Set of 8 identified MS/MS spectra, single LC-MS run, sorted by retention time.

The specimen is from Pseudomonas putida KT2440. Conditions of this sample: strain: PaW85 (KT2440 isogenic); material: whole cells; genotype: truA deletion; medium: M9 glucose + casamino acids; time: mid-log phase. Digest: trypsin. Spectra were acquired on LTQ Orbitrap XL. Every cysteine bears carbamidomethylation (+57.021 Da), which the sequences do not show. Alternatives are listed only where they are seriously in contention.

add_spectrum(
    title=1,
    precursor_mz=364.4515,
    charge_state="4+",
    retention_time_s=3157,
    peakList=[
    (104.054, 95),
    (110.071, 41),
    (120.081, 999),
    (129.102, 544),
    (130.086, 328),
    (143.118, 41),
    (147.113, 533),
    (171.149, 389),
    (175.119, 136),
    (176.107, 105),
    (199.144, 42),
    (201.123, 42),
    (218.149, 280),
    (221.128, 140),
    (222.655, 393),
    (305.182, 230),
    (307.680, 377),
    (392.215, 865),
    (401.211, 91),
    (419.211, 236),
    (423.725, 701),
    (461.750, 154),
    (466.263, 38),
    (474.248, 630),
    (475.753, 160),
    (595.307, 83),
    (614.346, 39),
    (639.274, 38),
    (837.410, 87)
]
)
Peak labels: 147.113 = y1 | 218.149 = y2 | 305.182 = y3 | 392.215 = y4 | 199.144 = b2 | 837.410 = b7 | 419.211 = b7²⁺ | 475.753 = b8²⁺ | 129.102 = y1-H2O | 130.086 = y1-NH3 | 201.123 = y2-NH3 | 171.149 = a2 | 110.071 = immonium H
Peptide call: VVHKEEDLISSAK - very strong, 99%
Molecular formula: C63H107N17O22 | Backbone bonds with an ion: 7 of 12 | Organism: Pseudomonas putida

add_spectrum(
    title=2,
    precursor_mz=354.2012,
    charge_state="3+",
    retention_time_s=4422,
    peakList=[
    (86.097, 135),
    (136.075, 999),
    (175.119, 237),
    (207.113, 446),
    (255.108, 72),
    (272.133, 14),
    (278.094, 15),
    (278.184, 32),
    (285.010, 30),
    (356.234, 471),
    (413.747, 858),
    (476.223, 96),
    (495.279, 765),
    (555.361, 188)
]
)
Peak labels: 175.119 = y1 | 555.361 = y5 | 278.184 = y5²⁺ | 356.234 = y6²⁺ | 413.747 = y7²⁺ | 495.279 = y8²⁺ | 207.113 = a2 | 272.133 = internal-DR | 86.097 = immonium L/I | 136.075 = immonium Y
Peptide call: AYDRPGLLR - very strong, 99%
Molecular formula: C47H77N15O13 | Backbone bonds with an ion: 5 of 8 | Organism: Pseudomonas putida

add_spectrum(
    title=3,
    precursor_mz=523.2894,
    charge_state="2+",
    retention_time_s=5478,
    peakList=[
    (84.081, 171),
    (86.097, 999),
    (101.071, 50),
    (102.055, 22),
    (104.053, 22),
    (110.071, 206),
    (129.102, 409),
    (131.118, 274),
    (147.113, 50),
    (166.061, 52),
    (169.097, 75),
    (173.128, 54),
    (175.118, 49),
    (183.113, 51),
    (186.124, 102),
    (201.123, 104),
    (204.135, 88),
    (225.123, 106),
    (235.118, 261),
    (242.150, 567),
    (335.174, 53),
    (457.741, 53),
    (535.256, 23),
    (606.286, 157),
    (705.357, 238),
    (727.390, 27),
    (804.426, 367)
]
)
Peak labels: 147.113 = y1 | 204.135 = y2 | 335.174 = y3 | 535.256 = y5 | 606.286 = y6 | 705.357 = y7 | 804.426 = y8 | 242.150 = b2 | 129.102 = y1-H2O | 186.124 = y2-H2O | 457.741 = y9-H2O²⁺ | 225.123 = b2-NH3 | 84.081 = immonium K-NH3 | 86.097 = immonium L/I | 101.071 = immonium Q | 102.055 = immonium E | 104.053 = immonium M
Peptide call: LQVVAAEMGK - very strong, 99%
Molecular formula: C45H80N12O14S | Backbone bonds with an ion: 7 of 9 | Organism: Pseudomonas putida

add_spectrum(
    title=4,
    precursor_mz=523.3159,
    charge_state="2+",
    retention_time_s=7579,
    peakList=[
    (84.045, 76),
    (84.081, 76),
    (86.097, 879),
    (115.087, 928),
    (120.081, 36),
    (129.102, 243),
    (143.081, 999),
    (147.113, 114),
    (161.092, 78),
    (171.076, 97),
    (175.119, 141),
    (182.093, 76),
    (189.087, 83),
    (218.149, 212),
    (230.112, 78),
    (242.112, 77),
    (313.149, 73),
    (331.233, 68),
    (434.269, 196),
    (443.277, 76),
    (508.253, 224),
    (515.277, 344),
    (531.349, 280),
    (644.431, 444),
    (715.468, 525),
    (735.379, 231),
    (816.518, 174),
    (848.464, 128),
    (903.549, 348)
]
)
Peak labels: 147.113 = y1 | 218.149 = y2 | 331.233 = y3 | 531.349 = y5 | 644.431 = y6 | 715.468 = y7 | 816.518 = y8 | 903.549 = y9 | 143.081 = b2 | 230.112 = b3 | 515.277 = b6 | 129.102 = y1-H2O | 443.277 = y9-H2O²⁺ | 313.149 = b4-H2O | 115.087 = a2 | 161.092 = internal-ST-CO | 171.076 = internal-ST-H2O | 189.087 = internal-ST | 84.081 = immonium K-NH3 | 86.097 = immonium L/I
Peptide call: AASTALSLIAK - very strong, 99%
Molecular formula: C46H84N12O15 | Backbone bonds with an ion: 8 of 10 | Organism: Pseudomonas putida

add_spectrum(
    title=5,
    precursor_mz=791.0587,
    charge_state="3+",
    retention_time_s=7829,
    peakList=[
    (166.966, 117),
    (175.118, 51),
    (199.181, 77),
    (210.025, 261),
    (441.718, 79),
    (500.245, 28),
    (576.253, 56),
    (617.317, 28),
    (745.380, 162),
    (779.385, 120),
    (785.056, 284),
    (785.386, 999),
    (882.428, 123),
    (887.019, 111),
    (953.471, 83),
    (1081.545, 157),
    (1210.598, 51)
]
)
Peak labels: 175.118 = y1 | 617.317 = y4 | 745.380 = y5 | 882.428 = y6 | 441.718 = y6²⁺ | 953.471 = y7 | 1081.545 = y8 | 576.253 = b5-NH3 | 785.056 = p-H2O³⁺ | 785.386 = p-NH3³⁺
Peptide call: QQAHQALAAEIEQAHQQWQR - strong, 90%
Molecular formula: C101H155N35O32 | Backbone bonds with an ion: 6 of 19 | Organism: Pseudomonas putida

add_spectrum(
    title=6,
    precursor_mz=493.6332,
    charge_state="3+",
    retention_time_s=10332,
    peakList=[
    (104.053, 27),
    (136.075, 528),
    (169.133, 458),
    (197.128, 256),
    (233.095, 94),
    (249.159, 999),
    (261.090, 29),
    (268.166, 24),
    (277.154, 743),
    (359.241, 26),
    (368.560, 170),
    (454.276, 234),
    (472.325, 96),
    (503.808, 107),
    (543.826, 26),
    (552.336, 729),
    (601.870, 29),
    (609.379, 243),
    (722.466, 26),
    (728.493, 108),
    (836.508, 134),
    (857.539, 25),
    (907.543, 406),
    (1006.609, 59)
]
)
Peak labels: 359.241 = y3 | 472.325 = y4 | 609.379 = y5 | 722.466 = y6 | 836.508 = y7 | 907.543 = y8 | 454.276 = y8²⁺ | 1006.609 = y9 | 503.808 = y9²⁺ | 552.336 = y10²⁺ | 368.560 = y10³⁺ | 601.870 = y11²⁺ | 277.154 = b2 | 543.826 = y10-NH3²⁺ | 249.159 = a2 | 169.133 = internal-VP-CO | 197.128 = internal-VP | 268.166 = internal-PVA | 136.075 = immonium Y
Peptide call: LYVPVANLHLIAR - very strong, 99%
Molecular formula: C70H115N19O16 | Backbone bonds with an ion: 9 of 12 | Organism: Pseudomonas putida

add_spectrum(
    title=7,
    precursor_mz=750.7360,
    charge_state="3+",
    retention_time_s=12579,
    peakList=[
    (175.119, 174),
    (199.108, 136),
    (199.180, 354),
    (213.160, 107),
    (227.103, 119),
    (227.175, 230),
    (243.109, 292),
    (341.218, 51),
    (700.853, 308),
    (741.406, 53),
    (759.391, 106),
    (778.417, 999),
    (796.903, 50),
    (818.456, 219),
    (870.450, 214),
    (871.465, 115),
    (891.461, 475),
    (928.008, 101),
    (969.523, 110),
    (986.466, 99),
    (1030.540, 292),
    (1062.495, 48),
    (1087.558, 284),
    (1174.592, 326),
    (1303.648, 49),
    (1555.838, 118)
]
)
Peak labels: 175.119 = y1 | 741.406 = y6 | 870.450 = y7 | 969.523 = y8 | 1555.838 = y14 | 778.417 = y14²⁺ | 891.461 = y16²⁺ | 227.175 = b2 | 341.218 = b3 | 199.180 = a2 | 199.108 = internal-PE-CO | 213.160 = internal-LV | 227.103 = internal-PE | 243.109 = internal-NQ
Peptide call: LLNQPEPGTAFLVESFGFKR - strong, 90%
Molecular formula: C105H160N26O29 | Backbone bonds with an ion: 8 of 19 | Organism: Pseudomonas putida

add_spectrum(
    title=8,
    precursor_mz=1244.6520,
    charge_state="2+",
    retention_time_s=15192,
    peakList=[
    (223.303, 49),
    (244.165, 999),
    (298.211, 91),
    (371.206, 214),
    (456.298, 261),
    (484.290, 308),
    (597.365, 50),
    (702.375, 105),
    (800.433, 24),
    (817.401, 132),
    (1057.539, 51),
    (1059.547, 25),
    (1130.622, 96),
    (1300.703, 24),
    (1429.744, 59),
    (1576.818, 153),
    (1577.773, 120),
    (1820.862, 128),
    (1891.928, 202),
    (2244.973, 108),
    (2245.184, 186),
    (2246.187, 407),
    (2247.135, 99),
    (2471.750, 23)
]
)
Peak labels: 244.165 = y2 | 702.375 = y6 | 817.401 = y7 | 1300.703 = y12 | 1429.744 = y13 | 1576.818 = y14 | 1891.928 = y17 | 298.211 = b3 | 484.290 = b4 | 1059.547 = b9 | 456.298 = a4 | 371.206 = internal-LAW
Peptide call: ILAWLADEFEGLTLVDTNKDPK - very strong, 99%
Molecular formula: C114H178N26O36 | Backbone bonds with an ion: 9 of 21 | Organism: Pseudomonas putida